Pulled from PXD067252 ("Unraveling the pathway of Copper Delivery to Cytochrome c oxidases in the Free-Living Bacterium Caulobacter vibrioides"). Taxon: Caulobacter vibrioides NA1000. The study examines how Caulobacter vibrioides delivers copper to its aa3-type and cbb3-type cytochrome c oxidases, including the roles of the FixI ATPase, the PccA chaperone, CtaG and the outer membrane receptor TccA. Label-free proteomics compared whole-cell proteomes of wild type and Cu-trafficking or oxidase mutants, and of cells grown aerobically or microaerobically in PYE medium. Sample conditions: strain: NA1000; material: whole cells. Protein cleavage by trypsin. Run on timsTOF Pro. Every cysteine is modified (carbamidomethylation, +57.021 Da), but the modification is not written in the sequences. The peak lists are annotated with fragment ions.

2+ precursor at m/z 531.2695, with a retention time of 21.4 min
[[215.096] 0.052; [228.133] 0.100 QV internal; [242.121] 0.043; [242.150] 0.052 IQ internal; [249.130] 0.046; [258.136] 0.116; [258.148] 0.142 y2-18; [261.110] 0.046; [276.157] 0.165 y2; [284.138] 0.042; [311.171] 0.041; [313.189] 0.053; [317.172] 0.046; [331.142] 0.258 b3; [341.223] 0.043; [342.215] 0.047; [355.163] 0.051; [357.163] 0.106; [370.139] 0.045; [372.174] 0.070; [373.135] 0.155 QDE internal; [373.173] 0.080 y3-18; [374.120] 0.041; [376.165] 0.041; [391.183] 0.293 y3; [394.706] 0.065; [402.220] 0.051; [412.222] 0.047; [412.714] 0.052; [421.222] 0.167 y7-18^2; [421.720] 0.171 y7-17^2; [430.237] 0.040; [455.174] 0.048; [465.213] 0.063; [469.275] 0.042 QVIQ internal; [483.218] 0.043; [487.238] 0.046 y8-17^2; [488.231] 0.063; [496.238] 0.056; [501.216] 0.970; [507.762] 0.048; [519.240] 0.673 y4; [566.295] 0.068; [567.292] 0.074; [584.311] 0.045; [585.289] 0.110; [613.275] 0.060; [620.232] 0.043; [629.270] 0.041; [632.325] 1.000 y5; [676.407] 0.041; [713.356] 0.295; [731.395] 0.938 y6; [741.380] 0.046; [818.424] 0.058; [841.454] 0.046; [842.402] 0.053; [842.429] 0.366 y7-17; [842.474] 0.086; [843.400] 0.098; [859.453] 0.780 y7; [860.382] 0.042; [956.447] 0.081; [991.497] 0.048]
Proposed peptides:
1) AMQVIQDEK (prob. 0.99)
Elemental formula: C44H76N12O16S | Calculated monoisotopic mass: 1060.5223 Da | Matched intensity: 59% | Cleavages seen: 6 of 8 | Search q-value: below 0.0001 | From protein: 3-methylmercaptopropionyl-CoA ligase (CCNA_01382, A0A0H3C6D9) | Location: 312-320 | Measured neutral mass: 1060.524 Da | Order not fixed by the main ion series: A1-M2, E8-K9